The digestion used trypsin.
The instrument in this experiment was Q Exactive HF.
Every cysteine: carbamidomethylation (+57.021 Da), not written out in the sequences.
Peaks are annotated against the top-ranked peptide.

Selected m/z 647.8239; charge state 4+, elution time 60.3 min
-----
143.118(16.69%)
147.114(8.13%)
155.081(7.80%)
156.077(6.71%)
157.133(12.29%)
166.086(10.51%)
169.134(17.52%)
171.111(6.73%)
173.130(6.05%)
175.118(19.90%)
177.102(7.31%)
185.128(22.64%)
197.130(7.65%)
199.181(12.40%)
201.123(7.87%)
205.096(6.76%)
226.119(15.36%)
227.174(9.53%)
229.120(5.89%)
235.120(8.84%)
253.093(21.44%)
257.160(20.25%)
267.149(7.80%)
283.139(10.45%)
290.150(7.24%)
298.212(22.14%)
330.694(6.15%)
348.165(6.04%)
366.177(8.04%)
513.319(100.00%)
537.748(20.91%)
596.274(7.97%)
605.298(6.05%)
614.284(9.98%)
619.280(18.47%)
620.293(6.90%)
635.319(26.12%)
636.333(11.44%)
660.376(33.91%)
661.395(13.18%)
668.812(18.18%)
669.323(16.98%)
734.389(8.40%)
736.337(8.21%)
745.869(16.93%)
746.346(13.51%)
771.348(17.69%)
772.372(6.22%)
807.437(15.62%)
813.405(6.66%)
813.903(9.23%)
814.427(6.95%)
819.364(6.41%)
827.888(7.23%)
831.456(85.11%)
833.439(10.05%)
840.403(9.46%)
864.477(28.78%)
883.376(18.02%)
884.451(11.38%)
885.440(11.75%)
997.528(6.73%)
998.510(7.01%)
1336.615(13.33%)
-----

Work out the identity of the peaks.
175.12  y_1
513.32  y_4
257.16  y_4²⁺
660.38  y_5
330.69  y_5²⁺
807.44  y_6
864.48  y_7
253.09  b_2
366.18  b_3
614.28  b_5
840.40  b_7
537.75  b_9²⁺
619.28  b_10²⁺
1336.62  b_11
668.81  b_11²⁺
745.87  b_13²⁺
348.17  b_3-H2O
596.27  b_5-H2O

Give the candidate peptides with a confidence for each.
HDLFTPEPHYVPGYAGFFPQLR - secure

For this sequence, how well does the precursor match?
Error +0.6 ppm vs. calculated m/z 647.8235.

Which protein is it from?
Ciliary microtubule inner protein 2A (CIMIP2A, Q6J272), residues 7 to 28.

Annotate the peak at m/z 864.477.
For m/z 864.477, the assignment is y_7: the last 7 residues (GFFPQLR), charge 1+.